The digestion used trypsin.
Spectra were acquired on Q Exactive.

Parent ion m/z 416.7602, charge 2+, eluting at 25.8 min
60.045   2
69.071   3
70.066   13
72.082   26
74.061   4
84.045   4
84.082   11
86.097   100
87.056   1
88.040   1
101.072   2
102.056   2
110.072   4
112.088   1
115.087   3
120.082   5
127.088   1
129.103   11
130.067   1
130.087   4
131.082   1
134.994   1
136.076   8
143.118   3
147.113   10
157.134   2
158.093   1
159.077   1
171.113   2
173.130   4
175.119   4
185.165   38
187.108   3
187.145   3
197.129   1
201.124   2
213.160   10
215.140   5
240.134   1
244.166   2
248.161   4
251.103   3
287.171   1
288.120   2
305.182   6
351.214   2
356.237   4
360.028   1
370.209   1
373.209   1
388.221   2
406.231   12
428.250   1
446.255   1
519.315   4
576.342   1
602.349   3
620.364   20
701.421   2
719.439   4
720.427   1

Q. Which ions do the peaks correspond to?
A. 147.113 is y1 +K, 248.161 is y2 +T, 305.182 is y3 +G, 406.231 is y4 +T, 519.315 is y5 +L, 620.364 is y6 +T, 719.439 is y7 +V, 213.160 is b2 +IV, 129.103 is y1-H2O, 130.087 is y1-NH3, 287.171 is y3-H2O, 388.221 is y4-H2O, 602.349 is y6-H2O, 701.421 is y7-H2O, 351.214 is y7-H2O++, 185.165 is a2, 131.082 is internal-TG-CO, 159.077 is internal-TG, 173.130 is internal-VT-CO, 187.145 is internal-TL-CO, 197.129 is internal-TL-H2O, 201.124 is internal-VT, 215.140 is internal-TL, 373.209 is internal-TLTG, 72.082 is Imm-V, 74.061 is Imm-T, 84.082 is Imm-K-NH3, 86.097 is Imm-L/I

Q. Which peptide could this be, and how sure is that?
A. IVTLTGTK
Confidence in the match: 99%

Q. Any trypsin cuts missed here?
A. None present.

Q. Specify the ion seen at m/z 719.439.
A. What appears at m/z 719.439 is y7, namely the last 7 residues (VTLTGTK), charge 1+.